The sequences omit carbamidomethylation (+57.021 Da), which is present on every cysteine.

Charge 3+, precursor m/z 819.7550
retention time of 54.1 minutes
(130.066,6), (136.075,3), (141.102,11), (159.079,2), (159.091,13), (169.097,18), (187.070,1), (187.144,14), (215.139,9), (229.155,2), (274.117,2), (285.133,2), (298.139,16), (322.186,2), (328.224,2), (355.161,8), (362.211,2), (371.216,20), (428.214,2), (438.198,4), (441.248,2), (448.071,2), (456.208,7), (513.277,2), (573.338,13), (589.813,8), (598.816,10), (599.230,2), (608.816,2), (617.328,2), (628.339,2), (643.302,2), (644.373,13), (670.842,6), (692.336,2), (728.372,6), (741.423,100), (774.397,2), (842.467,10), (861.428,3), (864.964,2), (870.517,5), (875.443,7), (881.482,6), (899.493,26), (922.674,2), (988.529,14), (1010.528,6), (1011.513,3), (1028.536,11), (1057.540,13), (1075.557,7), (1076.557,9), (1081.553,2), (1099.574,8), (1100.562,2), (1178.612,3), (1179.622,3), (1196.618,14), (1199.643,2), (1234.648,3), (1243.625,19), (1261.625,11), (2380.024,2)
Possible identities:
#1 TLTQFHFLSWPAEGTPASTRPL (99%)
Modified residues: none
Chemical formula: C114H169N29O32
Mass error: -2.3 ppm
Explained intensity: 89%
Protein: Receptor-type tyrosine-protein phosphatase-like N (PTPRN, Q16849)
Location: 866-887
Taxon: Homo sapiens
Neutral mass: 2456.243 Da
Order not fixed by the main ion series: T3-H6, S18-R20, P21-L22
Peaks accounted for: [(741.42, "y7"), (899.49, "y9"), (371.22, "y7^2"), (1243.63, "b10-H2O"), (169.10, "internal PA"), (298.14, "internal PAE"), (187.14, "a2"), (1196.62, "y12"), (988.53, "b8"), (159.09, "W immonium"), (644.37, "y6"), (573.34, "y5"), (1057.54, "b9-H2O"), (141.10, "internal PA-CO"), (1028.54, "y10"), (1261.63, "b10"), (842.47, "y8"), (598.82, "y12^2"), (1076.56, "b9+i"), (215.14, "b2"), (589.81, "y12-H2O^2"), (1099.57, "y11"), (355.16, "internal PAEG"), (456.21, "internal PAEGT"), (875.44, "b7"), (1075.56, "b9"), (670.84, "b11-H2O^2"), (1010.53, "y10-H2O"), (728.37, "b6"), (881.48, "y9-H2O"), (1011.51, "y10-NH3"), (1178.61, "y21^2"), (285.13, "internal FH"), (513.28, "internal PASTR"), (362.21, "y7-H2O^2"), (1081.55, "y11-H2O"), (229.16, "y2"), (441.25, "y9-H2O^2"), (274.12, "internal SW"), (187.07, "internal EG")]

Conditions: This one is from Homo sapiens. Fragmentation type: HCD.